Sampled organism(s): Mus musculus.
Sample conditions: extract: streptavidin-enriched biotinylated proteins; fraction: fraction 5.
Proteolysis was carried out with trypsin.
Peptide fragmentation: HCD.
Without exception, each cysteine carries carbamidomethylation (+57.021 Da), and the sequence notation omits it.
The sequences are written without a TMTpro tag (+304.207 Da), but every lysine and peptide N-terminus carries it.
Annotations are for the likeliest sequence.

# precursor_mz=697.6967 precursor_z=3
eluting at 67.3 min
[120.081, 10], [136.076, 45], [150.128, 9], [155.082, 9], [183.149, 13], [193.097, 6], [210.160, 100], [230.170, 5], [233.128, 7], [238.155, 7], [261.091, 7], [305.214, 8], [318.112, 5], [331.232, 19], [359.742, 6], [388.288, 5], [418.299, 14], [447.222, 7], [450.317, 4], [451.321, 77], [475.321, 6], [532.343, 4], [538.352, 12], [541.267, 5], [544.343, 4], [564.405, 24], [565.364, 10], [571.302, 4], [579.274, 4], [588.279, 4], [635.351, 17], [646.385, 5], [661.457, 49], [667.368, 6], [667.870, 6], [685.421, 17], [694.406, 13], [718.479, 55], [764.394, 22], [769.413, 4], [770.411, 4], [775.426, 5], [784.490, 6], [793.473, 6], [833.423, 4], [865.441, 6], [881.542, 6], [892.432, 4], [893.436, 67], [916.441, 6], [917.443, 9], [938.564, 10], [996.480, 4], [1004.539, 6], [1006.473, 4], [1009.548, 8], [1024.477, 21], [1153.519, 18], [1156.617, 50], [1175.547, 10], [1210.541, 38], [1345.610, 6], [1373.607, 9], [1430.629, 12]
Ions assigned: 451.321 y1 +K, 564.405 y2 +L, 661.457 y3 +P, 331.232 y3++, 718.479 y4 +G, 359.742 y4++, 881.542 y5 +Y, 938.564 y6 +G, 418.299 b1 +L, 475.321 b2 +G, 635.351 b3 +C, 764.394 b4 +E, 893.436 b5 +E, 1024.477 b6 +M, 1153.519 b7 +E, 1210.541 b8 +G, 1373.607 b9 +Y, 1430.629 b10 +G, 1006.473 b6-H2O, 865.441 a5, 996.480 a6, 1345.610 a9, 155.082 int. GP, 261.091 int. EM, 318.112 int. MEG, 136.076 Imm-Y, 305.214 whole tag
Call: LGCEEMEGYGPLK
Match confidence: high
Modified residues: only the fixed ones
Calculated mass: 2090.0673 Da
Precursor error: +0.4 ppm
Explained intensity: 59%
Neutral mass: 2090.068 Da
Likely also present: NLNEDDTSLVFSK, 3+, precursor 697.38. Ions: 532.343 b2, 538.352 y2, 646.385 b3, 685.421 y3, 775.426 b4, 784.490 y4